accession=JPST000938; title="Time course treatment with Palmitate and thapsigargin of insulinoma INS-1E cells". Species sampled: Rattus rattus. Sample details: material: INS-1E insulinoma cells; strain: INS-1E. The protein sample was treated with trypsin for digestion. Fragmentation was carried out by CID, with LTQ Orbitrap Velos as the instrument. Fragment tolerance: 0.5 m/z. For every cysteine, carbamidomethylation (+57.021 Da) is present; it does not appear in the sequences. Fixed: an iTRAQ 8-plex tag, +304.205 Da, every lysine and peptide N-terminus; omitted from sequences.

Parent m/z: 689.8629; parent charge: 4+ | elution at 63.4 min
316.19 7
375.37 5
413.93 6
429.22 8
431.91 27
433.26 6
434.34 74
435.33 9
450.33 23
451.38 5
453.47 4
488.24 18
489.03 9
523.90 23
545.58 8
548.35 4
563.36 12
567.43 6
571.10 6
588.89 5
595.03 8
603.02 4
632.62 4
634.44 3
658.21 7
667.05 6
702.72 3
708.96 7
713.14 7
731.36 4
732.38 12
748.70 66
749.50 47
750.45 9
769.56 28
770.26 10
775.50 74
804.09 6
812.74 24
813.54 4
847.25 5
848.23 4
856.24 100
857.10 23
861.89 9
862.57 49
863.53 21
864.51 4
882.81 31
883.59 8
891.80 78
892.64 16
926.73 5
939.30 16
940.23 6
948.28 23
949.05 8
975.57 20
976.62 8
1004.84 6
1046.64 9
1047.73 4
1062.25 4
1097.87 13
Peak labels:
mz,ion
450.33,y3
563.36,y4
634.44,y5
453.47,y7(2+)
603.02,y10(2+)
667.05,y11(2+)
748.70,y12(2+)
812.74,y13(2+)
856.24,y14(2+)
891.80,y15(2+)
948.28,y16(2+)
775.50,y19(3+)
434.34,b1
862.57,b4
431.91,b4(2+)
975.57,b5
1046.64,b6
523.90,b6(2+)
926.73,b13(2+)
1062.25,b15(2+)
1097.87,b16(2+)
433.26,y3-NH3
939.30,y16-H2O(2+)
732.38,y6-NH3 or b3-NH3
749.50,y6 or b3
435.33,b1 iso1
451.38,y3 iso1
863.53,b4 iso1
976.62,b5 iso1
1047.73,b6 iso1
Candidate: EPW[Dioxidation]LLASQYQDAIRDALFQR
Assignment confidence: good
Modified residues: dioxidation on W3
Formula: C117[13C]7H190N33[15N]O37
Theoretical neutral mass: 2755.4236 Da
Explained intensity: 72%